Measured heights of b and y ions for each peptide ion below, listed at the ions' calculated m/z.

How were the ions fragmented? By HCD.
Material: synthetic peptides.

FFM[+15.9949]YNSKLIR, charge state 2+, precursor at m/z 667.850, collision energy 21
175.119 ... 33 y(1)+
288.203 ... 11 y(2)+
295.144 ... 24 b(2)+
401.287 ... 14 y(3)+
442.180 ... 36 b(3)+
520.781 ... 100 y(8)++
529.382 ... 7 y(4)+
594.316 ... 48 y(9)++
605.243 ... 7 b(4)+
616.414 ... 16 y(5)+
719.286 ... 7 b(5)+
730.457 ... 26 y(6)+
893.520 ... 61 y(7)+
1040.556 ... 35 y(8)+
1047.497 ... 9 b(8)+
1160.581 ... 19 b(9)+

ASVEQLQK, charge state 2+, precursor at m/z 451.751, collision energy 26
147.113 ... 16 y(1)+
159.076 ... 27 b(2)+
258.145 ... 10 b(3)+
275.171 ... 11 y(2)+
372.716 ... 22 y(6)++
387.187 ... 3 b(4)+
388.255 ... 12 y(3)+
416.232 ... 5 y(7)++
515.246 ... 3 b(5)+
516.314 ... 26 y(4)+
628.330 ... 11 b(6)+
645.357 ... 100 y(5)+
744.425 ... 71 y(6)+
831.457 ... 28 y(7)+

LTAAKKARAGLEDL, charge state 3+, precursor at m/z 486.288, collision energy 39
132.102 ... 100 y(1)+
215.139 ... 35 b(2)+
247.129 ... 41 y(2)+
286.176 ... 13 b(3)+
357.213 ... 7 b(4)+
484.804 ... 29 b(10)++
541.346 ... 12 b(11)++
550.825 ... 6 y(10)++
586.343 ... 4 y(11)++
605.867 ... 12 b(12)++
621.862 ... 7 y(12)++
663.380 ... 21 b(13)++
672.386 ... 8 y(13)++
773.415 ... 5 y(7)+
840.541 ... 2 b(8)+
844.452 ... 22 y(8)+
968.600 ... 14 b(10)+
972.547 ... 22 y(9)+
1100.642 ... 6 y(10)+
1171.679 ... 4 y(11)+

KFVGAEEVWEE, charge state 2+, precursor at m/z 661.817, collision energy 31
148.060 ... 56 y(1)+
276.171 ... 4 b(2)+
277.103 ... 19 y(2)+
375.239 ... 8 b(3)+
381.195 ... 2 b(7)++
432.261 ... 3 b(4)+
463.182 ... 17 y(3)+
503.298 ... 13 b(5)+
523.769 ... 7 b(9)++
632.340 ... 15 b(6)+
761.383 ... 28 b(7)+
860.451 ... 100 b(8)+
1046.531 ... 51 b(9)+
1175.573 ... 16 b(10)+

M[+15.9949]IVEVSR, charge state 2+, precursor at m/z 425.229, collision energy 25
175.119 ... 4 y(1)+
261.127 ... 19 b(2)+
262.151 ... 8 y(2)+
295.169 ... 2 y(5)++
360.195 ... 12 b(3)+
361.219 ... 13 y(3)+
489.238 ... 1 b(4)+
490.262 ... 44 y(4)+
588.306 ... 2 b(5)+
589.330 ... 100 y(5)+
702.414 ... 10 y(6)+